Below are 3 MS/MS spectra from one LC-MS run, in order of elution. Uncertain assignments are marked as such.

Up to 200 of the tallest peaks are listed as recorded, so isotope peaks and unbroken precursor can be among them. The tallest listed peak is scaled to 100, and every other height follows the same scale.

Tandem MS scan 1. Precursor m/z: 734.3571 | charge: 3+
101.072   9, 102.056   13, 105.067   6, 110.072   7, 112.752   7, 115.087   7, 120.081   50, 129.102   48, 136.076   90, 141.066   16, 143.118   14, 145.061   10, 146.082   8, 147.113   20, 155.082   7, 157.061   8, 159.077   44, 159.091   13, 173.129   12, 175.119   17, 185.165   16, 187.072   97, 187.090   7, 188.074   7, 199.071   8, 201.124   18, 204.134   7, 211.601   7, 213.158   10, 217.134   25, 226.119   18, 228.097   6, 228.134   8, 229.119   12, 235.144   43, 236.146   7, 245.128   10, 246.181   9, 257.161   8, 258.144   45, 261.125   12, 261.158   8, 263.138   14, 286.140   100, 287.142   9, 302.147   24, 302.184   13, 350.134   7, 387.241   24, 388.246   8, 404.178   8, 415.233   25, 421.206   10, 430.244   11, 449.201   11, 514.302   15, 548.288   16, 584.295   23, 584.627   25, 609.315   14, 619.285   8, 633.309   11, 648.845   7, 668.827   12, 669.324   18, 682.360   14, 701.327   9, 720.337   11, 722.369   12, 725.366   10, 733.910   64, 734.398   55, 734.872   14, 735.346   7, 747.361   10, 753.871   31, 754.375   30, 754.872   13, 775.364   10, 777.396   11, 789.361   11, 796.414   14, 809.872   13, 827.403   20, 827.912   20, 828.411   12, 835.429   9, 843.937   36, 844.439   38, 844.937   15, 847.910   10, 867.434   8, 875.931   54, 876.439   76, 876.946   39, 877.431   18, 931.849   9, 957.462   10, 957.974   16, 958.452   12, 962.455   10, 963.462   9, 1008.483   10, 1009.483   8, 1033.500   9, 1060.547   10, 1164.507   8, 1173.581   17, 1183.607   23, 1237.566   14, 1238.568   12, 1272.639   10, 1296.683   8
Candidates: {"GEVYPFGIVGM[Oxidation]ANKGDC[Carbamidomethyl]LQK via the M+2 peak": "99%"}
Backbone bonds with an ion: 13 of 19; Organism: Homo sapiens
Matched peaks: {"101.072": "immonium Q", "102.056": "immonium E", "120.081": "immonium F", "129.102": "y1-18", "136.076": "immonium Y", "147.113": "y1", "159.077": "a2", "187.072": "b2", "188.074": "b2 isotope", "257.161": "y2-18", "258.144": "a3", "286.140": "b3", "287.142": "b3 isotope", "415.233": "PFGI internal", "421.206": "a4", "449.201": "b4", "514.302": "PFGIV internal", "548.288": "y4", "619.285": "y11^2", "668.827": "y12^2", "669.324": "y12^2 isotope", "720.337": "y6", "725.366": "y13^2", "753.871": "y14^2", "754.375": "y14^2 isotope", "754.872": "y14^2 2nd isotope", "827.403": "y15^2", "827.912": "y15^2 isotope", "828.411": "y15^2 2nd isotope", "843.937": "y16-64^2", "844.439": "y16-64^2 isotope", "844.937": "y16-64^2 2nd isotope", "867.434": "y16-17^2", "875.931": "y16^2", "876.439": "y16^2 isotope", "876.946": "y16^2 2nd isotope", "957.462": "y17^2", "962.455": "y8", "963.462": "y8 isotope", "1033.500": "y9", "1237.566": "y11", "1238.568": "y11 isotope", "1272.639": "y12-64"}

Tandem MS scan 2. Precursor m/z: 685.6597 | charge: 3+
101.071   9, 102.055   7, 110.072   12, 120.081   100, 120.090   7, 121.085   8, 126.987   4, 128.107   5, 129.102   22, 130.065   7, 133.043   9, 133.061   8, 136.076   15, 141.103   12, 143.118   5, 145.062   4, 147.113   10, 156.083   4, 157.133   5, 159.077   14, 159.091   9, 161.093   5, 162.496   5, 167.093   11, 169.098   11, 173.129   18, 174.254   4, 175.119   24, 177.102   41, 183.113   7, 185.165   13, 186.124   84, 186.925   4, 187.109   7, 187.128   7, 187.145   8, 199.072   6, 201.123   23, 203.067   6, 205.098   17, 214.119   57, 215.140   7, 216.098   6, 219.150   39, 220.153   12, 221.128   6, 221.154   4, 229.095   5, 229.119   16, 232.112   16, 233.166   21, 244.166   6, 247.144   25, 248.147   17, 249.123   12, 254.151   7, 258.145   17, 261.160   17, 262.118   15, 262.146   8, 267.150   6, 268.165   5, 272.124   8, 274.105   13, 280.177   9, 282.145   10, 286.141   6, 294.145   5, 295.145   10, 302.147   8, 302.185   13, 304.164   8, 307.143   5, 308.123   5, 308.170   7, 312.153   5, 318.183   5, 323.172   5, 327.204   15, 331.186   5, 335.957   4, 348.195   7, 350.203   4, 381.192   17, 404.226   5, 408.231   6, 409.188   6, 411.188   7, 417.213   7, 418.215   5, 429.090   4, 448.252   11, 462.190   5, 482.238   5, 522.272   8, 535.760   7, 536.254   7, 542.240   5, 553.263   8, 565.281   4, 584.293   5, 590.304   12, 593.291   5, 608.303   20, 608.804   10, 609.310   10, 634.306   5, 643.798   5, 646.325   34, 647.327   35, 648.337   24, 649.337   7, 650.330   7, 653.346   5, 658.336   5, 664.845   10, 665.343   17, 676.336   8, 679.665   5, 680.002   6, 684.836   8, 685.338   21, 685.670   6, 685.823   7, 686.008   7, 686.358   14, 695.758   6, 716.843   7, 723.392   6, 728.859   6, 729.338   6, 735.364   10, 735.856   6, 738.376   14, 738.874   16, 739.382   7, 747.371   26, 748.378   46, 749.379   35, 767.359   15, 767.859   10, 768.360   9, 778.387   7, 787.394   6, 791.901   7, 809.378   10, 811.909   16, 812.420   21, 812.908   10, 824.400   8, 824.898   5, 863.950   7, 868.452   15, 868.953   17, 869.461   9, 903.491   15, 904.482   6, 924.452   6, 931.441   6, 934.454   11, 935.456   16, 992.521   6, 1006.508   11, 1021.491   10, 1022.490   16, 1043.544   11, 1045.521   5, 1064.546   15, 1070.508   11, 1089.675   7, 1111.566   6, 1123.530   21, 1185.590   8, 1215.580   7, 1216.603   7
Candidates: {"GFGFITFTNPEH[Carbamidomethyl]ASVAM[Oxidation]R": "30%", "GFGFITFTNPE[Carbamidomethyl]HASVAM[Oxidation]R": "10%"}
Positional isomers that this scan does not fully resolve.
Matched peaks, assuming the first: {"102.055": "immonium E", "110.072": "immonium H", "120.081": "immonium F", "121.085": "immonium F isotope", "175.119": "y1", "177.102": "a2", "205.098": "b2", "262.118": "b3", "381.192": "a4", "409.188": "b4", "522.272": "b5", "535.760": "y9^2", "650.330": "y6", "679.665": "precursor-18^3", "680.002": "precursor-18^3 isotope", "684.836": "y12-64^2", "716.843": "y12^2", "735.364": "y13-64^2", "767.359": "y13^2", "767.859": "y13^2 isotope", "768.360": "y13^2 2nd isotope", "1006.508": "y9-64", "1070.508": "y9"}

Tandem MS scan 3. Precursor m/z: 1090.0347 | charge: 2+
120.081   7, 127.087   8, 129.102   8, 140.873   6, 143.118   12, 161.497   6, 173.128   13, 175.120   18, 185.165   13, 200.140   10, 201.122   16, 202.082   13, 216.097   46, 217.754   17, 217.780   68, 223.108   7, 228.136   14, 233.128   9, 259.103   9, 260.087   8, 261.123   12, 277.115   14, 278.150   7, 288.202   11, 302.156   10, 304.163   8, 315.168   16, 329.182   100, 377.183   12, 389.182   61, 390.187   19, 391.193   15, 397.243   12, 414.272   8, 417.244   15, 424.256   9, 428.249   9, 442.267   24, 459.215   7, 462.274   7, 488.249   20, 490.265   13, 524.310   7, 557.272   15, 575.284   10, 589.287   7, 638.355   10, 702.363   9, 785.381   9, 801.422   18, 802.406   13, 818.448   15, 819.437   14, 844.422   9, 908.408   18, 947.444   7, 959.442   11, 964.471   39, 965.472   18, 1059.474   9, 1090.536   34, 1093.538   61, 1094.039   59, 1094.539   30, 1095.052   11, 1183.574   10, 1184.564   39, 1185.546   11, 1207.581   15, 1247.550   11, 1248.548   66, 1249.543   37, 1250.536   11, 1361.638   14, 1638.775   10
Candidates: {"TNLIVNYLPQN[Deamidated]M[Oxidation]TQDELR": "80%", "TNLIVNYLPQ[Deamidated]NM[Oxidation]TQDELR": "15%"}
Positional isomers that this scan does not fully resolve.
Organism: Homo sapiens
Matched peaks, assuming the first: {"175.120": "y1", "216.097": "b2", "288.202": "y2", "329.182": "b3", "377.183": "VNY internal", "414.272": "a4", "417.244": "y3", "424.256": "b4-18", "442.267": "b4", "488.249": "NYLP internal", "490.265": "IVNY internal", "524.310": "b5-17", "638.355": "b6-17", "801.422": "b7-17", "818.448": "b7", "844.422": "y7-64", "908.408": "y7", "959.442": "y8-64", "1248.548": "y10", "1249.543": "y10 isotope", "1250.536": "y10 2nd isotope", "1361.638": "y11", "1638.775": "y13"}

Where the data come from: Species of origin: Homo sapiens. The study maps RNA-binding proteins (the RBPome) of primary T helper cells by UV crosslinking followed by oligo-dT RNA interactome capture and orthogonal organic phase separation. This human RNA interactome capture subset compares UV-crosslinked with non-crosslinked CD4+ T cell blasts cultured under TH0 conditions from separate donors, plus one induced regulatory T cell sample. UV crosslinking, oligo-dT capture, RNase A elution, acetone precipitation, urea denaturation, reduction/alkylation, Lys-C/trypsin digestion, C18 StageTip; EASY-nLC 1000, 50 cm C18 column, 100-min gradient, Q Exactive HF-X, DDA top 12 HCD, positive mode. Experimental condition: material: CD4+ T helper cells (TH0 culture); treatment: UV crosslinking; extract: oligo-dT RNA interactome capture eluate, RNase treated. The peptides come from proteins digested with trypsin. MS2 fragmentation method: HCD.